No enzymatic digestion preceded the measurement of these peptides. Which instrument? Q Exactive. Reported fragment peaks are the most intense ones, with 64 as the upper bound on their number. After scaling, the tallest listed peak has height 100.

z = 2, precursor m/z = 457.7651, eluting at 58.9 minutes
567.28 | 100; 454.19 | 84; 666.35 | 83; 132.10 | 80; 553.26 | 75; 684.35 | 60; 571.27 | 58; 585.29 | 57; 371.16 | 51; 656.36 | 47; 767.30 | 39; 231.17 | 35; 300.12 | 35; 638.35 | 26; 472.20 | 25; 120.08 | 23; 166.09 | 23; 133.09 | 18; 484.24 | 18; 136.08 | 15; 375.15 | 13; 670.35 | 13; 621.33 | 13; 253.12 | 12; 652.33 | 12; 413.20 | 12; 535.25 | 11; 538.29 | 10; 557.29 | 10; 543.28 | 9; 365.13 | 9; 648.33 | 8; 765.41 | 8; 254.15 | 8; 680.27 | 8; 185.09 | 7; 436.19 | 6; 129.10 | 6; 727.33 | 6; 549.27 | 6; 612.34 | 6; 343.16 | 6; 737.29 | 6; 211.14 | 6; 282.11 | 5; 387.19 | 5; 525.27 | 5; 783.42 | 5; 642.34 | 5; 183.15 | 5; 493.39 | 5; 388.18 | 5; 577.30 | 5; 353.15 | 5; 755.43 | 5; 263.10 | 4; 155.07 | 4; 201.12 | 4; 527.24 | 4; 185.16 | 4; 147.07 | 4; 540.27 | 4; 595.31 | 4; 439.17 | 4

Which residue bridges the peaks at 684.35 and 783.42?
Subtraction gives 99.07, which matches the residue mass of valine (V) (99.07).

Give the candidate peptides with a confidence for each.
LPSDATVVL
Estimated probability: 99%

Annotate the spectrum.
[(132.10, "y1"), (183.15, "a2"), (211.14, "b2"), (231.17, "y2"), (282.11, "internal-PSD-18"), (300.12, "internal-PSD"), (371.16, "internal-PSDA"), (375.15, "internal-SDAT"), (387.19, "internal-DATV"), (413.20, "b4"), (472.20, "internal-PSDAT"), (484.24, "b5"), (557.29, "a6"), (567.28, "b6-18"), (571.27, "internal-PSDATV"), (585.29, "b6"), (656.36, "a7"), (666.35, "b7-18"), (684.35, "b7"), (755.43, "a8"), (765.41, "b8-18"), (783.42, "b8")]

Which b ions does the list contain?
b2, b4, b5, b6, b7 and b8.

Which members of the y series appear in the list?
y1 and y2.

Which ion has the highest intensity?
Assignment for m/z 567.28: b6-18, i.e. the first 6 residues (LPSDAT), charge 1+ after loss of water.